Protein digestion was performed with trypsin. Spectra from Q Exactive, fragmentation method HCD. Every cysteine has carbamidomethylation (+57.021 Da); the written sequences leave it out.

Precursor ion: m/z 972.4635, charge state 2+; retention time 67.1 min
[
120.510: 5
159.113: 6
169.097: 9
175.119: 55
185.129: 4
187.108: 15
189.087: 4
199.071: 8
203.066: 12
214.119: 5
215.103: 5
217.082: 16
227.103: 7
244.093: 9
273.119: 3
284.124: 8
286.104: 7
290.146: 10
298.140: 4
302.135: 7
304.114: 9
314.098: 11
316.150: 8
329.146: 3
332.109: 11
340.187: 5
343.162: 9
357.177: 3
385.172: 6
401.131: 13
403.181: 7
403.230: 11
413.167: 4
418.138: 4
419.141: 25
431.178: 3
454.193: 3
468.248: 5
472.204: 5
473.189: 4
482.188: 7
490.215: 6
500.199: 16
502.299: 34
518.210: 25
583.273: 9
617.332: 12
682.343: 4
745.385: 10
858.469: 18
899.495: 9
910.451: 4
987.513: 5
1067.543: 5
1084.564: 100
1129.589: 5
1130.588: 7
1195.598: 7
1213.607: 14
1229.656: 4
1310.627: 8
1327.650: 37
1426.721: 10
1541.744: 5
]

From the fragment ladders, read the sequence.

The precursor sits at m/z 972.4635 with charge 2+, so the neutral mass is 1942.912 Da.

Beginning at water plus a proton (19.018), read the y ions from the C-terminus:
y1 175.119: +156.101 = R
y2 290.146: +115.027 = D
y3 403.230: +113.084 = L/I
y4 502.299: +99.069 = V
y6 745.385: +243.086 = a gap that fits D + Q, or E + N, or G + W (order open)
y7 858.469: +113.084 = L/I
y8 987.513: +129.044 = E
y9 1084.564: +97.051 = P
y10 1213.607: +129.043 = E
y11 1327.650: +114.043 = N
y12 1426.721: +99.071 = V
y13 1541.744: +115.023 = D
Step from the final y ion to the whole peptide (MH+): 402.18 = an unassigned stretch

b ions in order from the N-terminus, measured from a proton (1.007):
b2 187.108: +186.101 = a gap that fits S + V (order open)
b3 302.135: +115.027 = D
b4 403.181: +101.046 = T
b5 518.210: +115.029 = D

From these steps alone: [gap 186.101]DTDVNEPEL[gap 243.086]VLDR. L stands for leucine or isoleucine, which have the same mass.

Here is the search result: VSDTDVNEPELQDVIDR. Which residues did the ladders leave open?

186.101: VS, 186.100 by calculation
243.086: QD, 243.086 by calculation
Whole peptide: calculated 1942.912 Da, measured 1942.912.

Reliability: 99%
Ions assigned:
y9: 1084.564
y1: 175.119
y11: 1327.650
y4: 502.299
b5: 518.210
SDTD internal: 419.141
y7: 858.469
b5-H2O: 500.199
DT internal: 217.082
b2: 187.108
y10: 1213.607
SD internal: 203.066
DTD internal: 332.109
y3: 403.230
DTD-H2O internal: 314.098
y6: 745.385
y12: 1426.721
y2: 290.146
NE internal: 244.093
b2-H2O: 169.097
SDT internal: 304.114
VNE internal: 343.162
PELQD internal: 583.273
b3-H2O: 284.124
DT-H2O internal: 199.071
y11-NH3: 1310.627
TDV internal: 316.150
b3: 302.135
EP internal: 227.103
y10-H2O: 1195.598
b4: 403.181
SDT-H2O internal: 286.104
b4-H2O: 385.172
a2: 159.113
a5: 490.215
y8: 987.513
y13: 1541.744
DV internal: 215.103
PEL internal: 340.187
VN internal: 214.119
y9-NH3: 1067.543
PELQ internal: 468.248
DT-CO internal: 189.087
PELQDV internal: 682.343
TDV-H2O internal: 298.140
y2-NH3: 273.119
LQD internal: 357.177
DTDV internal: 431.178
DVN internal: 329.146